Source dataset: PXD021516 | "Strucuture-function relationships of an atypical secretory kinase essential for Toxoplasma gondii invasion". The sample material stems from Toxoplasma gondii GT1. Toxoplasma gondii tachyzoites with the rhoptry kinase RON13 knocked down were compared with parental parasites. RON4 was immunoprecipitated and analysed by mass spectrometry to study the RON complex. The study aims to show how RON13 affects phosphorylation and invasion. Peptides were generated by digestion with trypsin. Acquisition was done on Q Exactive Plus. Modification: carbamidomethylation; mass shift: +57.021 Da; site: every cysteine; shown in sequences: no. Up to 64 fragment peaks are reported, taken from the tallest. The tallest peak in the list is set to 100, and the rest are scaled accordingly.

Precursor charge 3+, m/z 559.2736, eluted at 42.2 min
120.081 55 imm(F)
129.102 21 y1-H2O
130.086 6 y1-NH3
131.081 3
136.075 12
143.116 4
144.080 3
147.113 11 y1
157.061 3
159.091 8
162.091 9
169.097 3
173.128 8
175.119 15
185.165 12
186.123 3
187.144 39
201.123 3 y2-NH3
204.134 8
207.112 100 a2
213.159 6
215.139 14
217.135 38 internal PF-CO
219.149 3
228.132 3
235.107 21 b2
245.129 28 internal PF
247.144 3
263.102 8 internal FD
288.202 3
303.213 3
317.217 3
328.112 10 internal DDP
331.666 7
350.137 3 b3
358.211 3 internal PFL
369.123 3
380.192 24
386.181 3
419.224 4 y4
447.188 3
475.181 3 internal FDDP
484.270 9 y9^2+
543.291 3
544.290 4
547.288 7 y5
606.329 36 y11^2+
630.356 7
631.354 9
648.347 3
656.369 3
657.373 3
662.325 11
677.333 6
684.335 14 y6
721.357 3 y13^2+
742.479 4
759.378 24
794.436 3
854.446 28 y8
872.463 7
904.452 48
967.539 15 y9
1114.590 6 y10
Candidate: SFDDPFLGLHQNSAK - 99%
Mods: none; Formula: C75H110N20O24; Calculated monoisotopic mass: 1674.8002 Da; Precursor mass error: -0.7 ppm; Matched intensity: 56%; Bonds covered: 10 of 14; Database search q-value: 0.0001; Protein: ATP-binding cassette sub-family F member 1 (TGGT1_318710, A0A125YVQ3); Observed mass: 1674.799 Da; Stretches of unproven order: S1-F2, G8-L9, N12-A14